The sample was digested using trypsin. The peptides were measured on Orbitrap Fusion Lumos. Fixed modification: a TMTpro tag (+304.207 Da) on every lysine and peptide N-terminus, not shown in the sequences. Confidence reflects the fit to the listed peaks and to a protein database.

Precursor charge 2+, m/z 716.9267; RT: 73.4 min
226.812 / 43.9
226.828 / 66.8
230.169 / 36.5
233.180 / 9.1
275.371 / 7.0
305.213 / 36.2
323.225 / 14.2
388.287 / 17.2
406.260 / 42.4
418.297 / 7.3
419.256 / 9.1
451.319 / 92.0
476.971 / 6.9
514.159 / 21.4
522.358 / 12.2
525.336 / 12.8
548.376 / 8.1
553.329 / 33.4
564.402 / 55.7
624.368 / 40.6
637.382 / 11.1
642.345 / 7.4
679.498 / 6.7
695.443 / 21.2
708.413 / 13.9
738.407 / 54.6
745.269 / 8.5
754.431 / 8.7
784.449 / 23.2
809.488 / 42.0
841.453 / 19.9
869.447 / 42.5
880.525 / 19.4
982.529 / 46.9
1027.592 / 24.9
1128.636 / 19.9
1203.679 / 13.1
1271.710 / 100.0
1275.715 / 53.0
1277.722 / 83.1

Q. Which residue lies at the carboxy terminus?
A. Lysine, i.e. K.

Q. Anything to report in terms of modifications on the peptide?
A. Modifications to report: none.

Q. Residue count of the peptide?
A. Residues: 7.

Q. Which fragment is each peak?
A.
451.319 → y1 +K
564.402 → y2 +L
695.443 → y3 +M
809.488 → y4 +N
880.525 → y5 +A
1027.592 → y6 +F
406.260 → b1 +T
553.329 → b2 +F
624.368 → b3 +A
738.407 → b4 +N
869.447 → b5 +M
982.529 → b6 +L
525.336 → a2
841.453 → a5
708.413 → precursor-NH3++
305.213 → intact tag

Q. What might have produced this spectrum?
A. TFANMLK
P(correct): 0.99

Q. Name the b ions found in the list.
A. b1, b2, b3, b4, b5 and b6.